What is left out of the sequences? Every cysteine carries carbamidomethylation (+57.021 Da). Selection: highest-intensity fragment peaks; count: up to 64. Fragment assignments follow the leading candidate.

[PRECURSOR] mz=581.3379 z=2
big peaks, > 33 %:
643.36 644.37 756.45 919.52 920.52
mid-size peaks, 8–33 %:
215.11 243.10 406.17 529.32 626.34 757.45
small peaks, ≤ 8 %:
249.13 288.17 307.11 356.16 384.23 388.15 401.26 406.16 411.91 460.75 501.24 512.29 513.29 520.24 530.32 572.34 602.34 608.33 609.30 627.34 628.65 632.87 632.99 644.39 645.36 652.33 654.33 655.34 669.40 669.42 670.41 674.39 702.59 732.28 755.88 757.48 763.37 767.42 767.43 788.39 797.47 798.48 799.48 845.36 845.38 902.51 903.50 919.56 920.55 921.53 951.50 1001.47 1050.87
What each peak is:
215.11 a2
243.10 b2
288.17 y2
384.23 y3-NH3
388.15 b3-H2O
401.26 y3
406.17 b3
501.24 b4-H2O
512.29 y4-NH3
529.32 y4
530.32 y4 M+1
572.34 prec-H2O++
626.34 y5-NH3
627.34 y5-NH3 M+1
643.36 y5
644.37 y5 M+1
756.45 y6
757.45 y6 M+1
902.51 y7-NH3
919.52 y7
Best hit: EIYINQLIR
Est. probability: 99%
Chemical formula: C53H88N14O15
Monoisotopic mass: 1160.6554 Da
Error: +5.1 ppm
Explained intensity: 67%
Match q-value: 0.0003
Protein: 60S large subunit ribosomal protein uL30 (A0A7L5NWJ9)
Order not shown by the fragments: E1-I2, I8-R9

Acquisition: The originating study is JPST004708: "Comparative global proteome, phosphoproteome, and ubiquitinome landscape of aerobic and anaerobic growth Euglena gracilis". Source species: Euglena gracilis. Sample conditions: strain: NIES-48; material: cells; treatment: anaerobic (sealed, dark, no shaking, 2 days); medium: nitrogen-free modified Cramer-Myers medium pH 3.5; extract: K-epsilon-GG ubiquitin remnant peptide enrichment; method: timsTOF HT, 60 min gradient, DDA. For digestion, trypsin was used. Fragments were measured at unit resolution, so match them within 0.5 m/z.